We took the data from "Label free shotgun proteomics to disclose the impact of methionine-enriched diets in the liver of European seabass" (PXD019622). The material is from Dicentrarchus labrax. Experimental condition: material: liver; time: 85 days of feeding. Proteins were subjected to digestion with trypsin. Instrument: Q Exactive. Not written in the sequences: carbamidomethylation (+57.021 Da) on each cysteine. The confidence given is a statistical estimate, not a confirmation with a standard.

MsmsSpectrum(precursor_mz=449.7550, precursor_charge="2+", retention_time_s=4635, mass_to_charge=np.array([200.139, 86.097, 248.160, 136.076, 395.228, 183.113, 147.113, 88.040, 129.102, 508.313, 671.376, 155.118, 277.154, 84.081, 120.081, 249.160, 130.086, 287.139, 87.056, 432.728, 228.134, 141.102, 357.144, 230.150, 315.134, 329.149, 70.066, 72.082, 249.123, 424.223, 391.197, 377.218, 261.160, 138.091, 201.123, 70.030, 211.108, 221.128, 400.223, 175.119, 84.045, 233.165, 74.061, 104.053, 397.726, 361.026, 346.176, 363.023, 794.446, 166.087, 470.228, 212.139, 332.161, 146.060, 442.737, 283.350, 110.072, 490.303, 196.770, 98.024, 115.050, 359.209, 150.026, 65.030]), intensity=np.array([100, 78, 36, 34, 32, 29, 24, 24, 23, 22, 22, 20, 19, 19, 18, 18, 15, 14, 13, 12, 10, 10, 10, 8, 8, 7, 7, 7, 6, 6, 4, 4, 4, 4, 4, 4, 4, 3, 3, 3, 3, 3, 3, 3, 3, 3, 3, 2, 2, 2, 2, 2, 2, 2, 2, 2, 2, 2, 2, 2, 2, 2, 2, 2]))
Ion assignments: 147.11: y1 | 248.16: y2 | 395.23: y3 | 508.31: y4 | 671.38: y5 | 228.13: b2 | 391.20: b3 | 129.10: y1-H2O | 130.09: y1-NH3 | 230.15: y2-H2O | 377.22: y3-H2O | 490.30: y4-H2O | 211.11: b2-NH3 | 87.06: a1 | 200.14: a2 | 221.13: int FT-CO | 233.17: int LF-CO | 249.12: int FT | 249.16: int LY-CO | 261.16: int LF | 277.15: int LY | 424.22: int YLF | 74.06: immonium T | 84.08: immonium K-NH3 | 86.10: immonium L/I | 120.08: immonium F | 136.08: immonium Y
Likeliest peptide: NLYLFTK
Estimated confidence: 99%
Other candidates: none close
Modifications: none; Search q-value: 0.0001; From protein: Apolipoprotein M (A0A8P4KDX2); Residues: 133-139; Measured neutral mass: 897.495 Da; Order not shown by the fragments: N1-L2